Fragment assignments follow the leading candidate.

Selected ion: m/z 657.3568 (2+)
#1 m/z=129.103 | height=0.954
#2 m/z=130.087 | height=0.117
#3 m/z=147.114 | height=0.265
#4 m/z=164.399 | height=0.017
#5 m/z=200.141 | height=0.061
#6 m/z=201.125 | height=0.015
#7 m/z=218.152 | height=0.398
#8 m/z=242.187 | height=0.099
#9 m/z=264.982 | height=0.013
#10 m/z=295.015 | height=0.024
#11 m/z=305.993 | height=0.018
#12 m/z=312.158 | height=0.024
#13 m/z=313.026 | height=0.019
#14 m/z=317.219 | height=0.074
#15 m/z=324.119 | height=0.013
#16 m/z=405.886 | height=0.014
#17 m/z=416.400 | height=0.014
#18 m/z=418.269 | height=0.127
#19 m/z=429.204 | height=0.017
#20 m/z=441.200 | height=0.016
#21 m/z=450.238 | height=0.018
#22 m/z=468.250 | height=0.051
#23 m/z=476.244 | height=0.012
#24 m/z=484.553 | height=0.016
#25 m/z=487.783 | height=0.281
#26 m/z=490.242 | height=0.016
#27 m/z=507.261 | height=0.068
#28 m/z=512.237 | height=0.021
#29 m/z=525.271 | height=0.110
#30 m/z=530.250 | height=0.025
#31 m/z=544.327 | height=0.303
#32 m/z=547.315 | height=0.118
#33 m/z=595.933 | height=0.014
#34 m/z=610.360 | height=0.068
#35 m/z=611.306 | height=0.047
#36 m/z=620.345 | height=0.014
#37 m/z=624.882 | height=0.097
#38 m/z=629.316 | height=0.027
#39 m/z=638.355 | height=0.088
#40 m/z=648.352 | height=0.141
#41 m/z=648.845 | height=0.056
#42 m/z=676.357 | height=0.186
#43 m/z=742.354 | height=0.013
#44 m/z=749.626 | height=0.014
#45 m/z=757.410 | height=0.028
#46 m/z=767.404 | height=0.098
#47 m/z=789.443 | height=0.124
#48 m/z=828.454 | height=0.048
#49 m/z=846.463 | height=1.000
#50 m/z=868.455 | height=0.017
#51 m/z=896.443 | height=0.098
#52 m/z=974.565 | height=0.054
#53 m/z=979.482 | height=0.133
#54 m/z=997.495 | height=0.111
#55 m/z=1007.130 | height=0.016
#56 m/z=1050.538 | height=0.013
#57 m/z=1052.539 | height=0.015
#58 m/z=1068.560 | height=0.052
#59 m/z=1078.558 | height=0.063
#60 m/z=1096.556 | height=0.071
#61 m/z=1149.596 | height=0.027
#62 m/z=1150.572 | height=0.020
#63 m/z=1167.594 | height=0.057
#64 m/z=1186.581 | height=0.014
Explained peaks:
147.114 → y1
218.152 → y2
317.219 → y3
418.269 → y4
547.315 → y5
676.357 → y6
789.443 → y7
846.463 → y8
974.565 → y9
487.783 → y9++
544.327 → y10++
468.250 → b4
525.271 → b5
638.355 → b6
767.404 → b7
896.443 → b8
997.495 → b9
1096.556 → b10
1167.594 → b11
129.103 → y1-H2O
130.087 → y1-NH3
200.141 → y2-H2O
201.125 → y2-NH3
828.454 → y8-H2O
450.238 → b4-H2O
507.261 → b5-H2O
620.345 → b6-H2O
979.482 → b9-H2O
490.242 → b9-H2O++
1078.558 → b10-H2O
1149.596 → b11-H2O
1150.572 → b11-NH3
312.158 → a3
610.360 → a6
1068.560 → a10
648.352 → p-H2O++
648.845 → p-NH3++
242.187 → int(LK)
429.204 → int(GLEE)
Interpretation: [-17.0265]-QDLKGLEETVAK - secure
Modifications: cyclisation to pyroglutamate on the N-terminus
Intensity explained: 91%
Protein: Kinesin-1 heavy chain (KIF5B, P33176)
Position in protein: 780-791
Organism: Homo sapiens
Order taken from the database: Q1-D2

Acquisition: Origin (species): Homo sapiens. The digesting enzyme was trypsin. Fragmentation by HCD.